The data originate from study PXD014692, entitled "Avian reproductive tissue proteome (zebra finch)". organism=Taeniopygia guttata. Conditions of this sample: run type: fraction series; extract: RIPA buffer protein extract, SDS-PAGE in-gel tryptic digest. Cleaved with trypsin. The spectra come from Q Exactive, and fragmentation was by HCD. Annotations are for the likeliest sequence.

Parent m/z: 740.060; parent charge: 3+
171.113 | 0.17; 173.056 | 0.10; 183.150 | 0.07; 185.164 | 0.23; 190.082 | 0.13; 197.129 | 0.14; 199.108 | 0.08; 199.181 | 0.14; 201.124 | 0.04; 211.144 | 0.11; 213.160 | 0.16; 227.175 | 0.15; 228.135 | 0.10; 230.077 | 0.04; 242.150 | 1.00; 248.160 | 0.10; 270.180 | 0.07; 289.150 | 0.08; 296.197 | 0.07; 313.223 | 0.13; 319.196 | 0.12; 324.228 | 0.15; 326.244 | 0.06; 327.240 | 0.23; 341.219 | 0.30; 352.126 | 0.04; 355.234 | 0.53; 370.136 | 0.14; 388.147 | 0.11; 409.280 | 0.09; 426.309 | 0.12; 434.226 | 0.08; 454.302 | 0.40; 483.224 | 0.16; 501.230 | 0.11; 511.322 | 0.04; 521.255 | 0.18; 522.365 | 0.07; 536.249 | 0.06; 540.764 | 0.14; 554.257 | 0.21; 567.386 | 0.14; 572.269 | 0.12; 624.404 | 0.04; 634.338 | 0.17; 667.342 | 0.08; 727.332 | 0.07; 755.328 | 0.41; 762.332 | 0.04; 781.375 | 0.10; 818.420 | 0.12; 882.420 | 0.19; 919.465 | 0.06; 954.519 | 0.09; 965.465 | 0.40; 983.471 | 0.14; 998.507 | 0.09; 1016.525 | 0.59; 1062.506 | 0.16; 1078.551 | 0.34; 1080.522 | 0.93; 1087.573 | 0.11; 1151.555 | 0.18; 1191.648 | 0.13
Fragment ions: 248.160: y2 +TK; 319.196: y3 +A; 434.226: y4 +D; 521.255: y5 +S; 634.338: y6 +L; 781.375: y7 +M[+15.9949]; 882.420: y8 +T; 983.471: y9 +T; 1080.522: y10 +P; 540.764: y10²⁺; 1151.555: y11 +A; 242.150: b3 +GAL; 355.234: b4 +I; 454.302: b5 +V; 567.386: b6 +I; 624.404: b7 +G; 954.519: b11; 818.420: y8-CH4SO; 965.465: y9-H2O; 1016.525: y10-CH4SO; 1062.506: y10-H2O; 327.240: a4; 426.309: a5; 171.113: internal IG; 173.056: internal GD; 185.164: internal IV-CO; 199.108: internal PT; 199.181: internal LI-CO; 201.124: internal LS; 213.160: internal IV; 227.175: internal LI; 230.077: internal GGD; 270.180: internal VIG; 326.244: internal LIV
Assignment: GALIVIGTGGDLAPTTM[+15.9949]LSDATK
Probability correct: 99%
Mods: oxidation on M17; Calculated monoisotopic mass: 2217.1562 Da; From protein: NAD(P)-binding domain-containing protein (A0A674H3V4); Location: 105-127; Species: Taeniopygia guttata; Order taken from the database: G1-L3, T8-D11, T22-K23